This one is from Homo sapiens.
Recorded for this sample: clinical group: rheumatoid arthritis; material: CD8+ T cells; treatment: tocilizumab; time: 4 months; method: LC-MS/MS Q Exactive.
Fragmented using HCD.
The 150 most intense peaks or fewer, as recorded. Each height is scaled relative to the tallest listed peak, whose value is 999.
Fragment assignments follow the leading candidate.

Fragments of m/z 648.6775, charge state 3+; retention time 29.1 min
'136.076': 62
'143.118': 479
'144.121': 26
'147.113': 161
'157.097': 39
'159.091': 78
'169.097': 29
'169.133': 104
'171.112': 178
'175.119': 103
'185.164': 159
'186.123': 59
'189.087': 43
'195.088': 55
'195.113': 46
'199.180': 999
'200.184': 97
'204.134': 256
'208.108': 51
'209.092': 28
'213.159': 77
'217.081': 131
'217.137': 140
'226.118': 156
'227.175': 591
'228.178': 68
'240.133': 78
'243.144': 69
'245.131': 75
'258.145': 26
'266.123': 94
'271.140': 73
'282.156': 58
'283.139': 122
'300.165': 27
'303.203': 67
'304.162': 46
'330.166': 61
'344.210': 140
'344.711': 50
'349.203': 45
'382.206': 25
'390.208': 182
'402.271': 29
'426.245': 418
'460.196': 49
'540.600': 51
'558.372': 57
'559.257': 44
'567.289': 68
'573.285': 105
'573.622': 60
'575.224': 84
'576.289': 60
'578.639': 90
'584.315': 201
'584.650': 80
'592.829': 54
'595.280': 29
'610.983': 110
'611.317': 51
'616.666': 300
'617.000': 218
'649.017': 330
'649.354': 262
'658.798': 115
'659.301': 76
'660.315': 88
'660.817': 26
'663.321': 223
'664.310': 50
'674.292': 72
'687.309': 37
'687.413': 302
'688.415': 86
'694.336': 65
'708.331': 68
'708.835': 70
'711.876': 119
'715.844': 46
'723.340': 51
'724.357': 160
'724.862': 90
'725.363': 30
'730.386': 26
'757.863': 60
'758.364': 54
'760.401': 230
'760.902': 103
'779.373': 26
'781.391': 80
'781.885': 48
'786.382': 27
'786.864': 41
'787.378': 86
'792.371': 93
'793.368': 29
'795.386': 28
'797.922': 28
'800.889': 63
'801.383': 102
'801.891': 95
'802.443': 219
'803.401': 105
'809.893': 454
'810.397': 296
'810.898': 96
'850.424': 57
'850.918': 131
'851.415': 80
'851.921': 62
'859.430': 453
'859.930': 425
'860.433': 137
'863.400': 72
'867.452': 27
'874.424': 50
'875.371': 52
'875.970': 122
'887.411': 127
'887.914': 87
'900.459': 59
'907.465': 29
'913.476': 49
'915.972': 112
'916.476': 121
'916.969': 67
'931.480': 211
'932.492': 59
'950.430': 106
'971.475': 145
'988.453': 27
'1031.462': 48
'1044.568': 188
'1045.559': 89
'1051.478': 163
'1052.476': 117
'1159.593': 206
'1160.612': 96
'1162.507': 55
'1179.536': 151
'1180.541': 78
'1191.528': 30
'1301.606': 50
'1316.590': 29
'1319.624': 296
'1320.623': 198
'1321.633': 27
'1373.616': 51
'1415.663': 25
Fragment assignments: 147.113 (y1), 204.134 (y2), 303.203 (y3), 402.271 (y4), 558.372 (y5), 687.413 (y6), 344.210 (y6++), 802.443 (y7), 931.480 (y8), 1044.568 (y9), 1159.593 (y10), 1319.624 (y11), 660.315 (y11++), 724.357 (y12++), 781.391 (y13++), 809.893 (y14++), 859.430 (y15++), 573.285 (y15+++), 915.972 (y16++), 610.983 (y16+++), 227.175 (b2), 900.459 (b8), 186.123 (y2-H2O), 913.476 (y8-H2O), 1301.606 (y11-H2O), 715.844 (y12-NH3++), 800.889 (y14-H2O++), 801.383 (y14-NH3++), 850.424 (y15-H2O++), 850.918 (y15-NH3++), 907.465 (y16-NH3++), 199.180 (a2), 157.097 (int VG), 185.164 (int LV-CO), 213.159 (int LV), 243.144 (int NK), 271.140 (int VGN), 300.165 (int GNK), 460.196 (int GNKC(+57.02)), 200.184 (a2 iso1), 228.178 (b2 iso1), 344.711 (y6++ iso1), 573.622 (y15+++ iso1), 611.317 (y16+++ iso1), 660.817 (y11++ iso1), 688.415 (y6 iso1), 724.862 (y12++ iso1), 725.363 (y12++ iso2), 781.885 (y13++ iso1), 801.891 (y14-NH3++ iso1), 810.397 (y14++ iso1), 810.898 (y14++ iso2), 851.415 (y15-NH3++ iso1), 851.921 (y15-NH3++ iso2), 859.930 (y15++ iso1), 860.433 (y15++ iso2), 916.476 (y16++ iso1), 932.492 (y8 iso1), 1320.623 (y11 iso1), 1321.633 (y11 iso2)
Proposed peptide: ILVGNKC(+57.02)DLEDERVVGK (0.99)
Mods: carbamidomethylation on C7
Calculated mass: 1943.0146 Da
Precursor mass error: -2.0 ppm
Backbone bonds with an ion: 16 of 16
Order taken from the database: none